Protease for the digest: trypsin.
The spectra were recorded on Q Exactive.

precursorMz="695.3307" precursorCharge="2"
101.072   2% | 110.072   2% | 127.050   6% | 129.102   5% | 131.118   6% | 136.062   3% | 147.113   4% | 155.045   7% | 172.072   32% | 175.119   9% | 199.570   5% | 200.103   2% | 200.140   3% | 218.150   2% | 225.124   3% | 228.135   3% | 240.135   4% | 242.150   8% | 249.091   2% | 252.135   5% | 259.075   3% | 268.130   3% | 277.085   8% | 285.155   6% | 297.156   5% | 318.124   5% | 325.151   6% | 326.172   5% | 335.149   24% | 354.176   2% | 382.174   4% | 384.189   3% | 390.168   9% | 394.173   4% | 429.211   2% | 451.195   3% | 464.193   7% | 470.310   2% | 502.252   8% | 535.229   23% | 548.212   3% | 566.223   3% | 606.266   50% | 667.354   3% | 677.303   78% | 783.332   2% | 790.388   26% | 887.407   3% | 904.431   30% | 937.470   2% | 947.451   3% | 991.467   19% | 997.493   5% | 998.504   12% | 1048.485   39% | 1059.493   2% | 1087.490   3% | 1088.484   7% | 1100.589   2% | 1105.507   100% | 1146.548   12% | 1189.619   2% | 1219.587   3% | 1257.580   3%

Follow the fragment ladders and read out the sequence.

A precursor at m/z 695.3307 with charge 2+ means a neutral mass of 1388.647 Da.

y series, read from the C-terminus, beginning at water plus a proton (19.018):
y1 175.119: +156.101 = R
y2 335.149: +160.030 = C(+57.02)
y3 464.193: +129.044 = E
y4 535.229: +71.036 = A
y5 606.266: +71.037 = A
y6 677.303: +71.037 = A
y7 790.388: +113.085 = L/I
y8 904.431: +114.043 = N
y9 991.467: +87.036 = S
y10 1048.485: +57.018 = G
y11 1105.507: +57.022 = G
The last y ion falls 284.15 short of MH+, which corresponds to a gap (could be F + H, or Q + R, in either order)

We read the b series from the N-terminus, starting from a proton (1.007):
b2 172.072: +171.065 = a gap (could be G + N, in either order)
b3 285.155: +113.083 = L/I

Reading, N- to C-terminus: [171.065]LGGSNLAAAEC(+57.02)R (unresolved stretches are given as masses). Read L as L or I.

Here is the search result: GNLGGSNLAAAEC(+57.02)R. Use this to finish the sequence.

171.065 Da is GN, whose residues add up to 171.064.
The peptide's calculated mass is 1388.647 Da.

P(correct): 99%
Fragment assignments:
y11	1105.507
y6	677.303
y5	606.266
y10	1048.485
b2	172.072
y8	904.431
y7	790.388
y2	335.149
y4	535.229
y9	991.467
y1	175.119
y3	464.193
y11-NH3	1088.484
b2-NH3	155.045
b3	285.155
b4-NH3	325.151
y2-NH3	318.124
b5-NH3	382.174
int NL	228.135
b3-NH3	268.130
int NL-CO	200.140
y8-NH3	887.407
y11-H2O	1087.490